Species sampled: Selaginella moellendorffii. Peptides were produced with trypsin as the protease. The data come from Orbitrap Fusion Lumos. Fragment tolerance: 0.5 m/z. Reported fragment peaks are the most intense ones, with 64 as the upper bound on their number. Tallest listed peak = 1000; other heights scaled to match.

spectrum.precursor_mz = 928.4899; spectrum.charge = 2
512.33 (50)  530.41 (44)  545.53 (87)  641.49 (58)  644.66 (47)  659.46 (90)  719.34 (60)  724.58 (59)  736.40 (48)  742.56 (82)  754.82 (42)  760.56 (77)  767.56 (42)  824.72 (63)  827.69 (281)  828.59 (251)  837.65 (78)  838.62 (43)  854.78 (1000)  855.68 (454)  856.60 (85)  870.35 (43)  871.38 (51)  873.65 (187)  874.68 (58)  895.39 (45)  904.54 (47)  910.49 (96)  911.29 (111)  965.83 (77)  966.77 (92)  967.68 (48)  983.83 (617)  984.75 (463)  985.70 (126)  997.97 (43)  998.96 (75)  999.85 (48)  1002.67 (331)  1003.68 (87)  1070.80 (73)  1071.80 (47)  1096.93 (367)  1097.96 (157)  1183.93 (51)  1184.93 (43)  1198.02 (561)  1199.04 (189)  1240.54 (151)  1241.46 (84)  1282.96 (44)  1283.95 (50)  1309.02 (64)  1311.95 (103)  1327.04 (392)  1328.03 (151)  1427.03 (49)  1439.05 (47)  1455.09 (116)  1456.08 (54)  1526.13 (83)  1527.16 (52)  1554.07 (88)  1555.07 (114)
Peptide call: TGGDAQETLEPLVDVALK
How sure: high, 99%
Other contenders: n/a
Mods: none | Theoretical neutral mass: 1854.9575 Da | Backbone bonds with an ion: 10 of 17 | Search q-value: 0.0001 | Protein match: phosphoglucomutase (alpha-D-glucose-1,6-bisphosphate-dependent) (SELMODRAFT_269569, D8T2E8) | Taxon: Selaginella moellendorffii | Measured neutral mass: 1854.965 Da
Identified fragments: 854.78 (y8), 983.83 (y9), 1198.02 (y11), 984.75 (y9 iso1), 855.68 (y8 iso1), 1327.04 (y12), 1096.93 (y10), 1002.67 (b10), 1199.04 (y11 iso1), 873.65 (b9), 1097.96 (y10 iso1), 1328.03 (y12 iso1), 1455.09 (y13), 1311.95 (b13), 966.77 (y9-NH3), 659.46 (b7), 1003.68 (b10 iso1), 545.53 (y5), 1526.13 (y14), 742.56 (b8-H2O), 837.65 (y8-NH3), 965.83 (y9-H2O), 760.56 (b8), 1309.02 (y12-H2O), 641.49 (b7-H2O), 874.68 (b9 iso1), 1456.08 (y13 iso1), 1527.16 (y14 iso1), 512.33 (b6-H2O), 1283.95 (a13), 1427.03 (b14), 967.68 (y9-NH3 iso1), 644.66 (y6), 530.41 (b6), 838.62 (y8-NH3 iso1)